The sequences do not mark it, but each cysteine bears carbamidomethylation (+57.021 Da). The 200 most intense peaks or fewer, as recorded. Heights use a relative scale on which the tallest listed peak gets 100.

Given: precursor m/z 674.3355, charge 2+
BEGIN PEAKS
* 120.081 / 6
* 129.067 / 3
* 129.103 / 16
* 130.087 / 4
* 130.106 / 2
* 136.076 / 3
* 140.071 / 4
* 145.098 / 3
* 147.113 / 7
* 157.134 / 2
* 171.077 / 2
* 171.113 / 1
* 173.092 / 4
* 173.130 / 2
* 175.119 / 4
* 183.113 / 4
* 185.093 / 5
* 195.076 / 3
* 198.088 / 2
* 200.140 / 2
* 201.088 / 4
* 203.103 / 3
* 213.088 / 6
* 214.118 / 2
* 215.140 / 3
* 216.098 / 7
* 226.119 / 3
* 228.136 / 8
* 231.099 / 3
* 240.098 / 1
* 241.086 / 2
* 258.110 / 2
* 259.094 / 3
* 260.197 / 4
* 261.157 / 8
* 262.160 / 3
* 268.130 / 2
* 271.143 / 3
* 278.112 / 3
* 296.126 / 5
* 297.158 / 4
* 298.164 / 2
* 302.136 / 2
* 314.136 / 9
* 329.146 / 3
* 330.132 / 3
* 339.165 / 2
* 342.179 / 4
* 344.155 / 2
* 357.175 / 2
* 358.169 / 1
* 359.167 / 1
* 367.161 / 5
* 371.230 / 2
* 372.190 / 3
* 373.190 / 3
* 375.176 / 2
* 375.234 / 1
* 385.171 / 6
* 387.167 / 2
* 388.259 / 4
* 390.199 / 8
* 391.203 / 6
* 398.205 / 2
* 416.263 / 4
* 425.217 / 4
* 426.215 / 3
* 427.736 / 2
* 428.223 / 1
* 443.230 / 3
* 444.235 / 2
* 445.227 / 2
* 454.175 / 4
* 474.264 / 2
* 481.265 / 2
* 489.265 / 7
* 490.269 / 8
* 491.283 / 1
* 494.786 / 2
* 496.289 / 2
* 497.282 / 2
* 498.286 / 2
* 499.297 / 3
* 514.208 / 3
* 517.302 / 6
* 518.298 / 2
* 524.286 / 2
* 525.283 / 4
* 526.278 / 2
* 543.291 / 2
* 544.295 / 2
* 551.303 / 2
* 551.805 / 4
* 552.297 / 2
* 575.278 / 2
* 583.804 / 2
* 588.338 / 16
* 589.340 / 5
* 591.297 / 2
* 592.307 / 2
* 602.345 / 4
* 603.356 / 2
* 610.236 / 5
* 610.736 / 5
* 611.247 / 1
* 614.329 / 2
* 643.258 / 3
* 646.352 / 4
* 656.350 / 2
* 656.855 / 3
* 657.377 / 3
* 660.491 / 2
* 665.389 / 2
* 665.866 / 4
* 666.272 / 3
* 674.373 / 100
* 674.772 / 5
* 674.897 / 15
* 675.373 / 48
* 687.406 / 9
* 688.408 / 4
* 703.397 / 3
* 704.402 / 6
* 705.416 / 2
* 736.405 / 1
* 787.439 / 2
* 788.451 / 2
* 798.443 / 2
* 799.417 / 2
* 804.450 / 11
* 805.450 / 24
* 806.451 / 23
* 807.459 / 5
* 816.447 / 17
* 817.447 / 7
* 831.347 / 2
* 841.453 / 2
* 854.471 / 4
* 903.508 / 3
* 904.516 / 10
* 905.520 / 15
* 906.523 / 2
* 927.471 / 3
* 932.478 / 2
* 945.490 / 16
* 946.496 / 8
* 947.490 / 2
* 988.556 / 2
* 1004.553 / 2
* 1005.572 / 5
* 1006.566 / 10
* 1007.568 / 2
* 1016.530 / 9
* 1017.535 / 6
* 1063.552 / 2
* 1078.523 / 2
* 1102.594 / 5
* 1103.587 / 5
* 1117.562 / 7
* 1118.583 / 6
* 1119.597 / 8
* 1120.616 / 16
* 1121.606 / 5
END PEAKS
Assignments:
| m/z | ion |
|---|---|
| 129.10 | y1-H2O |
| 130.09 | y1-NH3 |
| 130.11 | y1-H2O isotope |
| 147.11 | y1 |
| 203.10 | a2 |
| 213.09 | b2-H2O |
| 231.10 | b2 |
| 260.20 | y2 |
| 302.14 | TAE internal |
| 314.14 | b3-H2O |
| 329.15 | AEQ internal |
| 330.13 | AEE internal |
| 371.23 | y3-NH3 |
| 385.17 | b4-H2O |
| 388.26 | y3 |
| 499.30 | y4-H2O |
| 514.21 | b5-H2O |
| 517.30 | y4 |
| 588.34 | y5 |
| 589.34 | y5 isotope |
| 643.26 | b6-H2O |
| 687.41 | y6 |
| 688.41 | y6 isotope |
| 798.44 | y7-H2O |
| 799.42 | y7-NH3 |
| 816.45 | y7 |
| 817.45 | y7 isotope |
| 927.47 | y8-H2O |
| 945.49 | y8 |
| 946.50 | y8 isotope |
| 1016.53 | y9 |
| 1017.54 | y9 isotope |
| 1117.56 | y10 |
Candidate: ETTAEEVAEQLK
Est. probability: 99%
Modified residues: none; Error: -0.1 ppm; Matched intensity: 24%; Order not fixed by the main ion series: E1-T2

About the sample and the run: Digestion protease: trypsin. Acquisition details: instrument LTQ Orbitrap Elite, fragmentation HCD.